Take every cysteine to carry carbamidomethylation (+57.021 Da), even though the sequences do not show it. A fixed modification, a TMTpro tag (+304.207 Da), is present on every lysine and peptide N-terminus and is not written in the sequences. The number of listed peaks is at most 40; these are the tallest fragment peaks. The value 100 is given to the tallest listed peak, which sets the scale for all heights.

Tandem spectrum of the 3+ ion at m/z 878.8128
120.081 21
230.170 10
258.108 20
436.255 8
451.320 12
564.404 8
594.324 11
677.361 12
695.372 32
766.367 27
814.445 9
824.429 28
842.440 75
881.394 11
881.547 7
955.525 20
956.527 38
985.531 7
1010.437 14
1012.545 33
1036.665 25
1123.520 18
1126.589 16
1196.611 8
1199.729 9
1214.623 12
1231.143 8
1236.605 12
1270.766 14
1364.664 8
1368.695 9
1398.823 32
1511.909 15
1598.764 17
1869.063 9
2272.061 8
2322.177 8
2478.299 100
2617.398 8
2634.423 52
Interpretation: IKADYAQLLEDMQNAFR
Estimated probability: 99%
Close rivals: -
Modified residues: only the fixed ones
Formula: C105[13C]14H190N26[15N]4O34S
Theoretical neutral mass: 2633.4133 Da
Error: +1.3 ppm
Matched intensity: 36%
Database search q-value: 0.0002
From protein: V-type proton ATPase catalytic subunit A (Atp6v1a, A0A1W2Q641)
Position in protein: 643-659
Precursor neutral mass: 2633.417 Da
Stretches of unproven order: I1-D4, M12-R17
Peaks accounted for: 766.367 -> y6, 881.394 -> y7, 1010.437 -> y8, 1123.520 -> y9, 1236.605 -> y10, 1364.664 -> y11, 1598.764 -> y13, 1036.665 -> b4, 1199.729 -> b5, 1270.766 -> b6, 1398.823 -> b7, 1511.909 -> b8, 1869.063 -> b11, 2634.423 -> prec, 120.081 -> immonium F

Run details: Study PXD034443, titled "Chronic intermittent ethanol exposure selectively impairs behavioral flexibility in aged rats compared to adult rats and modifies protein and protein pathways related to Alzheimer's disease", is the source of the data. Organism: Rattus norvegicus. Recorded for this sample: material: hippocampus; time: young adult (8 weeks old at start); tmt mix: ethanol gavage and water gavage rats; fraction: 16. Proteins were subjected to digestion with trypsin. Instrument = Q Exactive HF.